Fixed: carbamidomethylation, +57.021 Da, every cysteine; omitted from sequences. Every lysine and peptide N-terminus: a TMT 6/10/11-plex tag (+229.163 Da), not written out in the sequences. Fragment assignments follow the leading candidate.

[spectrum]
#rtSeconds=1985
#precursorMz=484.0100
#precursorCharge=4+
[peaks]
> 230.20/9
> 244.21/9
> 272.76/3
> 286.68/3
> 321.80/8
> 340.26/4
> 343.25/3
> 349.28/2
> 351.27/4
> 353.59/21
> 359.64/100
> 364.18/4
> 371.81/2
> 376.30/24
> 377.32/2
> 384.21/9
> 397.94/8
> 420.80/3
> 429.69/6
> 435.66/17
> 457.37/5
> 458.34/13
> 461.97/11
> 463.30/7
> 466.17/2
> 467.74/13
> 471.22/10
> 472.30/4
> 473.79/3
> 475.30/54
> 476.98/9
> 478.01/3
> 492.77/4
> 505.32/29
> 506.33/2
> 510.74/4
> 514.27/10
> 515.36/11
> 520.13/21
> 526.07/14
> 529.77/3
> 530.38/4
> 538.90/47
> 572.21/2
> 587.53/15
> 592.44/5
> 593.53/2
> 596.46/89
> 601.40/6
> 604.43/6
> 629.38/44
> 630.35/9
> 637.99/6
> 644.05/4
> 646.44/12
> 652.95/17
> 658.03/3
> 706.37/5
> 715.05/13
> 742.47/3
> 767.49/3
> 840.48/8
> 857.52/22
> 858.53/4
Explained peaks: 321.80 y3^2+, 343.25 b1, 359.64 y6^3+, 376.30 y1, 377.32 y1 M+1, 435.66 y8^3+, 458.34 b2, 476.98 b10^3+, 505.32 y2, 506.33 y2 M+1, 515.36 b3, 520.13 b11^3+, 538.90 y6^2+, 587.53 y7-H2O^2+, 596.46 y7^2+, 629.38 b4, 630.35 b4 M+1, 646.44 b9^2+, 652.95 y8^2+, 715.05 b10^2+, 742.47 b5, 840.48 b6-NH3, 857.52 b6, 858.53 b6 M+1
Proposed peptide: IDGNLDYRDHEK
Chance of being right: 0.99
Chemical formula: C78[13C]8H135N21[15N]2O27
Theoretical neutral mass: 1932.0107 Da
Precursor error: +0.1 ppm
Share of listed intensity explained: 65%
Backbone bonds with an ion: 9 of 11
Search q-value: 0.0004
Source protein: RNA polymerase-associated protein CTR9 homolog (CTR9, Q6PD62)

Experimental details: Organism of origin: Homo sapiens. Conditions of this sample: run type: fraction series; strain: Jurkat; material: cells; health: T-cell acute lymphoblastic leukemia cell line; time: 4 hours; tmt channels: vehicle (DMSO) x3, ALV1 1 µM, ALV2 1 µM; fraction: 15. Proteolytic enzyme: trypsin. Fragmentation: CID; instrument: Orbitrap Fusion Lumos. Fragments were measured at unit resolution, so match them within 0.5 m/z.